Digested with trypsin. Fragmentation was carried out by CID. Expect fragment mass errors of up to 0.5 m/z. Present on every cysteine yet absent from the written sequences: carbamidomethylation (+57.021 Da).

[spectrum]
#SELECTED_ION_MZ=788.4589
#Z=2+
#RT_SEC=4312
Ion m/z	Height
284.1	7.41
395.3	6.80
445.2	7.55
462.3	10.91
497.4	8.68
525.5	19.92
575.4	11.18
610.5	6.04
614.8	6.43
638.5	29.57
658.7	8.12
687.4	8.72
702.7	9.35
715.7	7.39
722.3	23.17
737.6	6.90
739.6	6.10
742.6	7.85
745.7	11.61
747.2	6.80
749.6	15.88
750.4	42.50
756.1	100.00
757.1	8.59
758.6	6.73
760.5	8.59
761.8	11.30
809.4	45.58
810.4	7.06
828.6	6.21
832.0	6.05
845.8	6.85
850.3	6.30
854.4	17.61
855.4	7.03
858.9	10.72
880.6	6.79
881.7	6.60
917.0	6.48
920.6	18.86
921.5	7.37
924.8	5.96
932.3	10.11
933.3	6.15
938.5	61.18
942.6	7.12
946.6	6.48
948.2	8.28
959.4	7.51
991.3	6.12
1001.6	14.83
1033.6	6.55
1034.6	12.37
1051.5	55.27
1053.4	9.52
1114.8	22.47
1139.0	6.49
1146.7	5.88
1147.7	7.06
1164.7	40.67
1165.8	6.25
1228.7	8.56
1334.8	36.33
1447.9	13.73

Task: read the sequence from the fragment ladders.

In neutral form, the 2+ precursor at m/z 788.4589 has a mass of 1574.903 Da.

Reading the y ions from the C-terminus, with water plus a proton (19.018) as the start:
y? 462.3: +443.3 = unidentified residues
y? 575.4: +113.1 = L/I
y? 722.3: +146.9 = F
y? 809.4: +87.1 = S
y? 938.5: +129.1 = E
y? 1051.5: +113.0 = L/I
y? 1164.7: +113.2 = L/I
y? 1334.8: +170.1 = tentatively A + V, or G + L/I, order unknown
y? 1447.9: +113.1 = L/I
MH+ exceeds the last y ion by 128.0, corresponding to K/Q

Take a proton (1.007) as the start and read the b series from the N-terminus:
b? 525.5: +524.5 = unidentified residues
b? 638.5: +113.0 = L/I
b? 854.4: +215.9 = tentatively D + T, or E + S, order unknown
b? 1001.6: +147.2 = F
b? 1114.8: +113.2 = L/I
b? 1228.7: +113.9 = N
Last b ion to MH+ minus water: 329.2 = unidentified residues

Combined: (K/Q)L(170.1 Da)LLESFLN(329.2 Da). These steps give only the mass of each gap. I and L are not distinguished.

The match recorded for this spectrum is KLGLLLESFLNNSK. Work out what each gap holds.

Gap 170.1 -> GL (170.106)
Gap 329.2 -> NSK (329.170)
Its calculated mass is 1574.903 Da, and the precursor gives 1574.903.

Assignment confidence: 0.99
Annotation: y4 462.3; y5 575.4; y6 722.3; y7 809.4; y8 938.5; y9 1051.5; y10 1164.7; y12 1334.8; y13 1447.9; b5 525.5; b6 638.5; b8 854.4; b9 1001.6; b10 1114.8; b11 1228.7; y4-17 445.2; y8-18 920.6; y9-18 1033.6; y9-17 1034.6; y10-18 1146.7; y10-17 1147.7; b4-17 395.3; b7-18 749.6; a5 497.4; a6 610.5; a7 739.6; y7+i 810.4; b8+i 855.4; y10+i 1165.8